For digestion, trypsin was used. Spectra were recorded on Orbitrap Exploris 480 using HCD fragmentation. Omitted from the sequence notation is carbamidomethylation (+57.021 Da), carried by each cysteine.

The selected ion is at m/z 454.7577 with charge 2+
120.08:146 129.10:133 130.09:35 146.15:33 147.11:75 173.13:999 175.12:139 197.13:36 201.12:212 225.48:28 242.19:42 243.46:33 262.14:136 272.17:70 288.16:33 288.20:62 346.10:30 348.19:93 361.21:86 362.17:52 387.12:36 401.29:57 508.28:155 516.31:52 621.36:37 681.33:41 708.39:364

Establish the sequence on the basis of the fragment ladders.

Precursor at m/z 454.7577 and 2+, hence neutral mass 907.501 Da.

Here is the y series, read from the C-terminus and starting from water plus a proton (19.018):
y1 147.11: +128.09 = K
y2 262.14: +115.03 = D
y3 361.21: +99.07 = V
y4 508.28: +147.07 = F
y5 621.36: +113.08 = L/I
y6 708.39: +87.03 = S
Taking the last y ion from MH+ leaves 200.12 = a gap (could be L/I + S, or T + V, in either order)

Reading the b ions from the N-terminus, with a proton (1.007) as the start:
b2 201.12: +200.11 = a gap (could be L/I + S, or T + V, in either order)
b3 288.16: +87.04 = S

What the steps support is <200.11>SLFVDK; they leave the rest open. Any L could be I.

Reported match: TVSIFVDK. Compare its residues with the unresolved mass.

200.11 Da is TV, whose residues add up to 200.116.
Total: 907.501 Da calculated, 907.501 Da from the precursor.

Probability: 99%
Fragment annotation: 147.11: y1 +K | 262.14: y2 +D | 361.21: y3 +V | 508.28: y4 +F | 621.36: y5 +I | 708.39: y6 +S | 201.12: b2 +TV | 288.16: b3 +S | 129.10: y1-H2O | 130.09: y1-NH3 | 173.13: a2 | 348.19: int(SIF) | 362.17: int(FVD) | 120.08: imm. F